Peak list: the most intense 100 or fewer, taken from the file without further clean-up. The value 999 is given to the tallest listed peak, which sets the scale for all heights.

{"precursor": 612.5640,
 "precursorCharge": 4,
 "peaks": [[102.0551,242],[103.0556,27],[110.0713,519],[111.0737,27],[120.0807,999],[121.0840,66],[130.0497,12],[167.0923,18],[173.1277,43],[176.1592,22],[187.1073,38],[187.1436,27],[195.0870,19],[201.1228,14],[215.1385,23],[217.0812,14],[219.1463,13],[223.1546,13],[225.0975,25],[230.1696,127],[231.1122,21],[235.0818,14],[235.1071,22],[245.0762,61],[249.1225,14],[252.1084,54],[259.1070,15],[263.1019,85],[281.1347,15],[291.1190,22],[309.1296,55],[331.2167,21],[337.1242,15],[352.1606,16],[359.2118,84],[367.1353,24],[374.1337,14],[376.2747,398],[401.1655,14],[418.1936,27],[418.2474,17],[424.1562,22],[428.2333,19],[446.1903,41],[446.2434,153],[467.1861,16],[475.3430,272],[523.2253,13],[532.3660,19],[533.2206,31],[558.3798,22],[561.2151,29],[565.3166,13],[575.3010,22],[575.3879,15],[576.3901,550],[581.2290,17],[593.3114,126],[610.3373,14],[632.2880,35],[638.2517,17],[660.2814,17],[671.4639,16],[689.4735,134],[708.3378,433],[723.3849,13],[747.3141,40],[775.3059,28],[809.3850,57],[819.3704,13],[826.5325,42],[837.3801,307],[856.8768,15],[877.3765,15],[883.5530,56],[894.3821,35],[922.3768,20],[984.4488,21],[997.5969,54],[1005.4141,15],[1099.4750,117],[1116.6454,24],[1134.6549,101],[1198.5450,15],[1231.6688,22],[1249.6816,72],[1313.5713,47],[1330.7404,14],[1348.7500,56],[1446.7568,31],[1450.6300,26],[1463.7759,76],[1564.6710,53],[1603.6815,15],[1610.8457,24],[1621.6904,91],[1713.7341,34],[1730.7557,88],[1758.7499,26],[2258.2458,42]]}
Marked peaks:
376.2747 → y1 +K[+229.1629]
475.3430 → y2 +V
576.3901 → y3 +T
689.4735 → y4 +I
826.5325 → y5 +H
883.5530 → y6 +G
997.5969 → y7 +N
1134.6549 → y8 +H
1249.6816 → y9 +D
1348.7500 → y10 +V
1463.7759 → y11 +D
1610.8457 → y12 +F
359.2118 → b1 +[+229.1629]-E
446.2434 → b2 +S
593.3114 → b3 +F
708.3378 → b4 +D
837.3801 → b5 +E
984.4488 → b6 +F
1099.4750 → b7 +D
1198.5450 → b8 +V
1313.5713 → b9 +D
1450.6300 → b10 +H
1564.6710 → b11 +N
1621.6904 → b12 +G
1758.7499 → b13 +H
558.3798 → y3-H2O
671.4639 → y4-H2O
1116.6454 → y8-H2O
1231.6688 → y9-H2O
1330.7404 → y10-H2O
1446.7568 → y11-NH3
723.3849 → y11-H2O++
428.2333 → b2-H2O
575.3010 → b3-H2O
819.3704 → b5-H2O
1603.6815 → b12-H2O
331.2167 → a1
418.2474 → a2
565.3166 → a3
809.3850 → a5
1730.7557 → a13
167.0923 → int(GH-CO)
173.1277 → int(TV-CO)
187.1436 → int(IT-CO)
195.0870 → int(GH)
201.1228 → int(TV)
215.1385 → int(IT)
217.0812 → int(DE-CO)
235.1071 → int(SF)
245.0762 → int(DE)
252.1084 → int(HN)
263.1019 → int(FD)
309.1296 → int(HNG)
352.1606 → int(VDH)
367.1353 → int(DHN)
424.1562 → int(DHNG)
446.1903 → int(HNGH)
467.1861 → int(DVDH)
102.0551 → immonium E
110.0713 → immonium H
120.0807 → immonium F
230.1696 → cleaved tag
111.0737 → immonium H M+1
121.0840 → immonium F M+1
Leading candidate: [+229.1629]-ESFDEFDVDHNGHITVK[+229.1629] - near certain, 99%
Monoisotopic mass: 2446.2170 Da
Error: +4.0 ppm
Share of listed intensity explained: 89%
Observed mass: 2446.227 Da

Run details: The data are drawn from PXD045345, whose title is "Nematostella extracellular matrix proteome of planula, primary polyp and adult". Sample species: Nematostella vectensis. Conditions of this sample: material: decellularized mesoglea (extracellular matrix). Proteins were proteolysed with trypsin. The instrument used was Q Exactive.